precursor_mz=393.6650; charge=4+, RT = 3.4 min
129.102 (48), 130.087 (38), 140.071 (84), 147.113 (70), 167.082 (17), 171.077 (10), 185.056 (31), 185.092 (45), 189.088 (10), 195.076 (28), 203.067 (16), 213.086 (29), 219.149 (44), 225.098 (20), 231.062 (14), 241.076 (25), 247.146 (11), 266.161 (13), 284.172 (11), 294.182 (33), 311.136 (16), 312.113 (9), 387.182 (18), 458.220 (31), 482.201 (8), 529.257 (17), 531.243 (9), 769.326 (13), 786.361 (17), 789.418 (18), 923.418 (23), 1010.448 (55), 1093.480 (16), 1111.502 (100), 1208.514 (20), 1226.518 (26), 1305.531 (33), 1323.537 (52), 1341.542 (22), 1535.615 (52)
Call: ETDDTSHQEAACHK, 99%
Mods: none
Elemental formula: C61H94N20O27S
Mass error: -0.6 ppm
Source protein: Alpha-1-antiproteinase (SERPINA1, P34955)
Location: 34-47
Measured neutral mass: 1570.631 Da
Peptide ends: one end was not made by the enzyme
Fragment matches: 1111.502: y10 | 147.113: y1 | 1010.448: y9 | 1323.537: y12-H2O | 129.102: y1-H2O | 130.087: y1-NH3 | 458.220: y4 | 213.086: b2-H2O | 1226.518: y11 | 241.076: int(CH) | 923.418: y8 | 1341.542: y12 | 1208.514: y11-H2O | 225.098: int(SH) | 387.182: y3 | 786.361: y7 | 529.257: y5 | 1093.480: y10-H2O | 203.067: int(DD-CO) | 231.062: int(DD) | 769.326: y7-NH3 | 266.161: y2-H2O | 284.172: y2 | 171.077: int(TS-H2O) | 189.088: int(TS) | 312.113: int(ACH) | 482.201: int(SHQE)

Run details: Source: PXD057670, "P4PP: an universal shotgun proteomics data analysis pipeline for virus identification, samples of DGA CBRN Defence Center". Protease: trypsin. Tandem mass spectra were obtained on Q Exactive.